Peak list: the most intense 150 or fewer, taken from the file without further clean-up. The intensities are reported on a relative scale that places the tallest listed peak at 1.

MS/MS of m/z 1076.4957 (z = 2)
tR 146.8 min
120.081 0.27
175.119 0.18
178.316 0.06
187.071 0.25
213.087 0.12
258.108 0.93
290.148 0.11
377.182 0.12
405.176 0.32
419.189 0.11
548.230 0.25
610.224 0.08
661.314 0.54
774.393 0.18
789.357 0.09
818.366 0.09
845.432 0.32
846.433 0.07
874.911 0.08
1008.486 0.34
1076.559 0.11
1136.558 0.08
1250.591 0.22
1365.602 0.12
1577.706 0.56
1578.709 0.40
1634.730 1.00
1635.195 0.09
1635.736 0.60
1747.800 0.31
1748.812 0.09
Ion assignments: [(1634.730, "y14"), (258.108, "b3"), (1635.736, "y14 iso1"), (1577.706, "y13"), (661.314, "y5"), (1578.709, "y13 iso1"), (1008.486, "y8"), (845.432, "y7"), (405.176, "b4"), (1747.800, "y15"), (120.081, "imm(F)"), (548.230, "y4"), (187.071, "b2"), (1250.591, "y10"), (774.393, "y6"), (175.119, "y1"), (377.182, "a4"), (213.087, "int(PD)"), (290.148, "y2"), (419.189, "y3"), (789.357, "y13 2+"), (1748.812, "y15 iso1"), (1136.558, "y9"), (846.433, "y7 iso1")]
Top hit: DAAFLGPDDNQYAILEEDR
Confidence in the match: 99%
Could also be: none close
PTMs: none
Chemical formula: C93H138N24O35
Calculated monoisotopic mass: 2150.9756 Da
Intensity explained: 92%
Bonds covered: 15 of 18
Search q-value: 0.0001
Measured neutral mass: 2150.977 Da
Stretches of unproven order: D1-A2, P7-D9

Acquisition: The protease here was trypsin. Run on Q Exactive.